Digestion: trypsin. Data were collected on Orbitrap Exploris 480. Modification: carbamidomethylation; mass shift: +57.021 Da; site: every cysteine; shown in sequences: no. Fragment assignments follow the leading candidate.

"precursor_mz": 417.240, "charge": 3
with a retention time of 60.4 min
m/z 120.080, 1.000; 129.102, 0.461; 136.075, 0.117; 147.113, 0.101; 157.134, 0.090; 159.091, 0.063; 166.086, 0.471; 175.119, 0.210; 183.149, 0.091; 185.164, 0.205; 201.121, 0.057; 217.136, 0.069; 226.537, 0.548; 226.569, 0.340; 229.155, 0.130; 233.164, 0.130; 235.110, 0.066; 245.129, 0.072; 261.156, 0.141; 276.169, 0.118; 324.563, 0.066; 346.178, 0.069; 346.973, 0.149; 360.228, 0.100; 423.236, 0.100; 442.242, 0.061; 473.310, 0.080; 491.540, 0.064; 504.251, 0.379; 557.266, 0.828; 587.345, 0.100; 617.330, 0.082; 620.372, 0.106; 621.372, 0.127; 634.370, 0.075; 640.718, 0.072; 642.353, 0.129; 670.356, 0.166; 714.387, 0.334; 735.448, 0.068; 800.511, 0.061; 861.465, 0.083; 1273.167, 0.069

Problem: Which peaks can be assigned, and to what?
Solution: y(1) +R at 175.119; y(3) +NG at 346.178; y(5) +SA at 504.251; y(6) +L at 617.330; y(7) +P at 714.387; y(8) +F at 861.465; b(2) +IF at 261.156; a(2) at 233.164; int FKF at 423.236; Imm-F at 120.080

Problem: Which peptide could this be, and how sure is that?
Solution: IFKFPLSANGR (confidence 0.99)

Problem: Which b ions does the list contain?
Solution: b2.

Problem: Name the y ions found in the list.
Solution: y1, y3, y5, y6, y7 and y8.

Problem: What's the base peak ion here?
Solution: m/z 120.080 is identified as Imm-F, representing the immonium ion of phenylalanine.